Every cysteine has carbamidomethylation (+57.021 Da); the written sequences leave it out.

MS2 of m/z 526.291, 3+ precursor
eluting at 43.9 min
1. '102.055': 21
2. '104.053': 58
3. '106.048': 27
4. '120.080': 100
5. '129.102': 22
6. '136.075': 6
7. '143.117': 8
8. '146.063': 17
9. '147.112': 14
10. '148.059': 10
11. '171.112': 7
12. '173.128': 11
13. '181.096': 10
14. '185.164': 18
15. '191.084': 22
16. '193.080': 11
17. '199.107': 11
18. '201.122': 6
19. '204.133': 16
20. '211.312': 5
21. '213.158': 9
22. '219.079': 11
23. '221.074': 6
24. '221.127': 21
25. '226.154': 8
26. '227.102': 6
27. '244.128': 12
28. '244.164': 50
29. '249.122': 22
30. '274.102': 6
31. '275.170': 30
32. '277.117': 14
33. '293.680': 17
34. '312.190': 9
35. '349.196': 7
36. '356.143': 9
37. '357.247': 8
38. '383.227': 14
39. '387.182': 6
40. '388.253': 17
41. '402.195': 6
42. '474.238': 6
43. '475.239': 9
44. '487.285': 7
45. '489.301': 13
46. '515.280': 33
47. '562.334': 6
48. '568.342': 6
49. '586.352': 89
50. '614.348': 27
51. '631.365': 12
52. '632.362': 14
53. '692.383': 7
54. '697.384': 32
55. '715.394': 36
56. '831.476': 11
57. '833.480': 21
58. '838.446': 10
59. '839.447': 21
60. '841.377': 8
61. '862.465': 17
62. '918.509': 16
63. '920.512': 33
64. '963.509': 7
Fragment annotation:
y(1)+: 147.11
y(2)+: 204.13
y(3)+: 275.17
y(4)+: 388.25
y(5)+: 489.30
y(6)+: 586.35
y(6)++: 293.68
y(9)+: 963.51
b(2)+: 244.13
b(4)+: 402.20
b(5)+: 515.28
b(6)+: 614.35
b(7)+: 715.39
b(8)+: 862.47
y(1)-H2O+: 129.10
y(6)-H2O+: 568.34
b(2)-NH3+: 227.10
b(7)-H2O+: 697.38
b(7)-H2O++: 349.20
a(5)+: 487.29
int PT-CO: 171.11
int VT-CO: 173.13
int PT-H2O: 181.10
int LV-CO: 185.16
int PT: 199.11
int VT: 201.12
int LV: 213.16
int TF-CO: 221.13
int TF: 249.12
int DSA: 274.10
int FE: 277.12
int PTL: 312.19
int PTLA: 383.23
imm(E): 102.06
imm(F): 120.08
Match: KDSALVTFEPTLAGK (prob. 99%)
Elemental formula: C71H117N17O23
Bond coverage: 12 of 14
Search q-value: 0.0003
Neutral mass: 1575.851 Da

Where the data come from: The biological source of the sample is Actinia fragacea. Digest: trypsin. Tandem mass spectra were obtained on Q Exactive HF.